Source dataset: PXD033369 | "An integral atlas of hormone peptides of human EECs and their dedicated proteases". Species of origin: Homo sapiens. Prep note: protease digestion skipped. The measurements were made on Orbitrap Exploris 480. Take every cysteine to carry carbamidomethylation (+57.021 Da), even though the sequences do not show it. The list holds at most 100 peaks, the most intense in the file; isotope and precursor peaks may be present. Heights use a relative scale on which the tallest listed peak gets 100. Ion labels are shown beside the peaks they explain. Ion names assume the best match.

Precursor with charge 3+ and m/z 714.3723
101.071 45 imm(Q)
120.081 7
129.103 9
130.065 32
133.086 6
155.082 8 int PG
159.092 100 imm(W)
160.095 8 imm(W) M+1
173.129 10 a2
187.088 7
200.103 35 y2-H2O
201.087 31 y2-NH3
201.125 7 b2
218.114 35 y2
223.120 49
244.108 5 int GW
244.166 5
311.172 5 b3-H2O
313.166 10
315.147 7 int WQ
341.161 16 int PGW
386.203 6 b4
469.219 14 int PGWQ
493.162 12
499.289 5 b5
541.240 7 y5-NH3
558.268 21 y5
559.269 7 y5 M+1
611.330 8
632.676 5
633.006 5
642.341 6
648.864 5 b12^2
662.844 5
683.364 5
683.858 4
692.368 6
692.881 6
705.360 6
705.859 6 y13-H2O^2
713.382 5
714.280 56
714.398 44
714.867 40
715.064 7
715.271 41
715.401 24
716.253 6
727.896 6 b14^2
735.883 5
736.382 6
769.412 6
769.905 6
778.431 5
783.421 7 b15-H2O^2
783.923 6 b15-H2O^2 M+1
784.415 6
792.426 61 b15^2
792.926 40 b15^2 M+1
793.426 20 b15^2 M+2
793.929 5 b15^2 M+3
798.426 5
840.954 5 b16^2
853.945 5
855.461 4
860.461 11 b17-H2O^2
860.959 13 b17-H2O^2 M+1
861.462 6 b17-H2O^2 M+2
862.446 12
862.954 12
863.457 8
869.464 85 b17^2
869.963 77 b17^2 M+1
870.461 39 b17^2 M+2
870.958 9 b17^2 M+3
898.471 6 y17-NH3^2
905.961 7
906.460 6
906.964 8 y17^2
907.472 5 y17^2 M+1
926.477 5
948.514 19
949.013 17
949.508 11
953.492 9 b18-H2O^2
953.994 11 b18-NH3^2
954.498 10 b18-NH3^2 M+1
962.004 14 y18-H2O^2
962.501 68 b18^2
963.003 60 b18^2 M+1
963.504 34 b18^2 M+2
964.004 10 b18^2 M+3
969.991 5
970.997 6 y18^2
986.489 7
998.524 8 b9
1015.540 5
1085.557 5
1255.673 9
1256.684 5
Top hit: LSQGLVDREKGLSAEPGWQA (prob. 99%)
PTMs: none
Intensity explained: 63%
Source protein: Chromogranin-A (CHGA, P10645)
Organism: Homo sapiens
Order taken from the database: L1-S2, V6-E9, K10-L12, S13-A14, Q19-A20